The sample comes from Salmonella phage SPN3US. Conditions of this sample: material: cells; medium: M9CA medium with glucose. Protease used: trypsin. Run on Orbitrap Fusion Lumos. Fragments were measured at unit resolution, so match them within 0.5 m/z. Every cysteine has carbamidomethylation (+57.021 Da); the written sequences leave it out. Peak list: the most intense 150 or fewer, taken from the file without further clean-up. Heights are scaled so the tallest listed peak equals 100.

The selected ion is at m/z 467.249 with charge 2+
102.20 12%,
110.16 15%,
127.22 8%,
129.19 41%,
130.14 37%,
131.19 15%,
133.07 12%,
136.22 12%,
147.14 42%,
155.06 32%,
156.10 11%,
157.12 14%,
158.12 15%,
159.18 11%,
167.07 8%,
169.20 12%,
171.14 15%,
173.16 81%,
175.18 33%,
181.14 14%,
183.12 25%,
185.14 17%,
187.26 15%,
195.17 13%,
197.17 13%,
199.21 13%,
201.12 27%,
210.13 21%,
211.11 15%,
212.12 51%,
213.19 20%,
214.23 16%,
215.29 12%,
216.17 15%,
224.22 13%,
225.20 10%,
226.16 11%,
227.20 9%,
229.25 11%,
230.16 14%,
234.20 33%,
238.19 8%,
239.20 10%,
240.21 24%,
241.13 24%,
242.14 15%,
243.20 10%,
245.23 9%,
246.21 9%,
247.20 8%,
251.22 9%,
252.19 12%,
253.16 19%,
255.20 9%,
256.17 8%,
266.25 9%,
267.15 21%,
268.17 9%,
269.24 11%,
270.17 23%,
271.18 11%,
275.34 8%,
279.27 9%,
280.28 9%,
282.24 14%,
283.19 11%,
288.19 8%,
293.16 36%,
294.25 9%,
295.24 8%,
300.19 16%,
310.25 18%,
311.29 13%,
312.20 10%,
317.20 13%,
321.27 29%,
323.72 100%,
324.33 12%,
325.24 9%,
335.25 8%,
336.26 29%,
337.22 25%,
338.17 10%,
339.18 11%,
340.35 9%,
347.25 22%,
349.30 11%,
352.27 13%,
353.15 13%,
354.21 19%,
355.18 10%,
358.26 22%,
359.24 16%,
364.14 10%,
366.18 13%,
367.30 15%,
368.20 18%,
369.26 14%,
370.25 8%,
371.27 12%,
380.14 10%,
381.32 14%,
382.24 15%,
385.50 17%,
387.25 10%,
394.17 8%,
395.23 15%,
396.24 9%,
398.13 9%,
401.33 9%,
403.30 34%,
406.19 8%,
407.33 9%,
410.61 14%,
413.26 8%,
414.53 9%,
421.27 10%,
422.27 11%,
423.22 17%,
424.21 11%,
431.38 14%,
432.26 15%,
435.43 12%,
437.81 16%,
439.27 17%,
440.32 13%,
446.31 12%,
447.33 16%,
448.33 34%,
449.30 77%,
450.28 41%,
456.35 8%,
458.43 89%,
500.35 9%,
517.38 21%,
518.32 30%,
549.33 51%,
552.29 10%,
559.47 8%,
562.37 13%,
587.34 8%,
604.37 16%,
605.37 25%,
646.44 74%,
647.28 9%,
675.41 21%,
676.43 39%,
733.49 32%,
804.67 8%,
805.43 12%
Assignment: EASPTTLSK, high, 99%
Modifications: none | Molecular formula: C39H68N10O16 | Theoretical neutral mass: 932.4815 Da | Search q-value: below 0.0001 | Measured neutral mass: 932.483 Da
Matched peaks: 323.72 = y6²⁺, 458.43 = precursor-H2O²⁺, 173.16 = a2, 646.44 = y6, 549.33 = y5, 147.14 = y1, 129.19 = y1-H2O, 448.33 = y4, 234.20 = y2, 733.49 = y7, 201.12 = b2, 183.12 = b2-H2O, 270.17 = b3-H2O, 347.25 = y3, 647.28 = y6 isotope, 288.19 = b3, 559.47 = a6, 587.34 = b6, 804.67 = y8, 275.34 = y5²⁺